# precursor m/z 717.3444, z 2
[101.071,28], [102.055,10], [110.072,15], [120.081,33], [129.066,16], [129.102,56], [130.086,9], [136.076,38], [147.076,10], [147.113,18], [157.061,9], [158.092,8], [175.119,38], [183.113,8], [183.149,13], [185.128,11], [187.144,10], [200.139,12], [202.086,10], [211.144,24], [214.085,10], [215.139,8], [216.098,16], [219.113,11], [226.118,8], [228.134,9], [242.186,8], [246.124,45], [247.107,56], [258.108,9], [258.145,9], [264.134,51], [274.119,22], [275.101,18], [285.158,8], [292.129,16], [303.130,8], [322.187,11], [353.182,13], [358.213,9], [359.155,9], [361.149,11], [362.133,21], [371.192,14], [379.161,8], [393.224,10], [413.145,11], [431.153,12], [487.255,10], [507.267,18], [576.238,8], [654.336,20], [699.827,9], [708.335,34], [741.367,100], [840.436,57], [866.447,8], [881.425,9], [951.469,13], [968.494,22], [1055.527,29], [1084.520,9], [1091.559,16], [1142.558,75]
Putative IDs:
  QYSSQVSFNAFR 0.99
Chemical formula: C64H92N18O20
Calculated monoisotopic mass: 1432.6735 Da
Precursor error: +0.5 ppm
Matched intensity: 59%
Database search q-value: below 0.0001
Protein's organism: Drosophila melanogaster
What each peak is: 175.119: y1, 322.187: y2, 393.224: y3, 507.267: y4, 654.336: y5, 741.367: y6, 840.436: y7, 968.494: y8, 1055.527: y9, 1142.558: y10, 292.129: b2, 379.161: b3, 158.092: y1-NH3, 951.469: y8-NH3, 274.119: b2-H2O, 275.101: b2-NH3, 361.149: b3-H2O, 362.133: b3-NH3, 576.238: b5-H2O, 101.071: a1, 264.134: a2, 708.335: p-H2O(2+), 200.139: internal QV-CO, 216.098: internal SQ, 219.113: internal AF, 228.134: internal QV, 303.130: internal SSQ, 120.081: imm F, 136.076: imm Y

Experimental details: The sample derives from Drosophila melanogaster. The peptides result from digestion with trypsin. Note that the data were acquired on Q Exactive with HCD fragmentation.